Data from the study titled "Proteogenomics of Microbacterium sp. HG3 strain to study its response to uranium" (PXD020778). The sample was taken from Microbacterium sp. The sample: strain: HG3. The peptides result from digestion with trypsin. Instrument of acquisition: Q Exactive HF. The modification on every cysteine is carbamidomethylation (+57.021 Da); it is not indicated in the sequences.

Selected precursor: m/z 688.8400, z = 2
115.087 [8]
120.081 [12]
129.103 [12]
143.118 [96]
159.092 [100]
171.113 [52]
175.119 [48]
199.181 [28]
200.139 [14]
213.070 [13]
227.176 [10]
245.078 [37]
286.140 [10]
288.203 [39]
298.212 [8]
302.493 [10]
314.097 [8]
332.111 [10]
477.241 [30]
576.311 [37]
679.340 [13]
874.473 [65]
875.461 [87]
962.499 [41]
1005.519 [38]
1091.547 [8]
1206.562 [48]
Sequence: AVDESPVFEDLR
How sure: firm
PTMs: none
Calculated mass: 1375.6620 Da
Mass error: +2.5 ppm
Share of listed intensity explained: 57%
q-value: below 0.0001
Order not shown by the fragments: A1-V2, P6-V7, F8-D10
Marked peaks: [(175.12, "y1"), (288.20, "y2"), (679.34, "y5"), (875.46, "y7"), (962.50, "y8"), (1206.56, "y10"), (171.11, "b2"), (286.14, "b3"), (143.12, "a2"), (245.08, "int(DE)"), (314.10, "int(DES-H2O)"), (332.11, "int(DES)"), (120.08, "Imm-F")]